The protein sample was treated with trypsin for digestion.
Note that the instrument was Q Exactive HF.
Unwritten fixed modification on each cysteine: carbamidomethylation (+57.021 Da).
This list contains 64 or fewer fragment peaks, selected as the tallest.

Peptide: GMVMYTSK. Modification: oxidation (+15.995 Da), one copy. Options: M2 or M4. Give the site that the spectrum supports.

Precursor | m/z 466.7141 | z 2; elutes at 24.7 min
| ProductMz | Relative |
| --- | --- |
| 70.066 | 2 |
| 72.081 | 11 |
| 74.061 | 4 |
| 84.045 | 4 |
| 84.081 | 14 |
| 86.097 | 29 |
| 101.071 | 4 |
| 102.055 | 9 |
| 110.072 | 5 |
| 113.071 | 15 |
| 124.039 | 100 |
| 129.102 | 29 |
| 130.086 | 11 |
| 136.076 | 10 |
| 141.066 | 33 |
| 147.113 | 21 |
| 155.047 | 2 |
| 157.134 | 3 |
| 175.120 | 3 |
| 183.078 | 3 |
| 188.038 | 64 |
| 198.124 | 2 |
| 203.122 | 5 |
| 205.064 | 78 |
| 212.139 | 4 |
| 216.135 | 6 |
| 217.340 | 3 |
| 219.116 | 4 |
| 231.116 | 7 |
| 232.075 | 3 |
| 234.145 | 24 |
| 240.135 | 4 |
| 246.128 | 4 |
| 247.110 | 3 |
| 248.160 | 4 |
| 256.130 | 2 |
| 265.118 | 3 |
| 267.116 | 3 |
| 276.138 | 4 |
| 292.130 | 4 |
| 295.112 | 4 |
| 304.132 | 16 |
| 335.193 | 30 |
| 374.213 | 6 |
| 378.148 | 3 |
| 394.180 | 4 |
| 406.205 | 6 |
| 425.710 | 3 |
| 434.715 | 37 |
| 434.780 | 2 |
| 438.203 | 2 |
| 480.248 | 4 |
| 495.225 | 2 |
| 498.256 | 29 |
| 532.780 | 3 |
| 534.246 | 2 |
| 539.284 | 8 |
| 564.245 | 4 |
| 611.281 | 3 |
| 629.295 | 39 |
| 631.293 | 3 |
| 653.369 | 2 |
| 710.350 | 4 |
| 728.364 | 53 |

On the basis of b2+ at 205.064, y5+ at 629.295 and y6+ at 728.364, the site that fits is M2, not M4. M2 bears the modification, and the peptide is GM[Oxidation]VMYTSK.

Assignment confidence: 99%
Fragment matches: 72.08: imm(V); 74.06: imm(T); 84.08: imm(K-NH3); 129.10: y1-H2O+; 130.09: y1-NH3+; 136.08: imm(Y); 141.07: b2-CH4SO+; 147.11: y1+; 203.12: int(VM-CO); 205.06: b2+; 216.14: y2-H2O+; 219.12: int(M[Oxidation]V-CO); 231.12: int(VM); 234.15: y2+; 240.14: b3-CH4SO+; 247.11: int(M[Oxidation]V); 265.12: int(YT); 267.12: int(MY-CO); 276.14: a3+; 295.11: int(MY); 304.13: b3+; 335.19: y3+; 378.15: int(M[Oxidation]VM); 394.18: int(VMY); 406.21: y7-CH4SO++; 434.72: precursor-CH4SO++; 438.20: y7++; 480.25: y4-H2O+; 495.23: int(VMYT); 498.26: y4+; 611.28: y5-H2O+; 629.30: y5+; 710.35: y6-H2O+; 728.36: y6+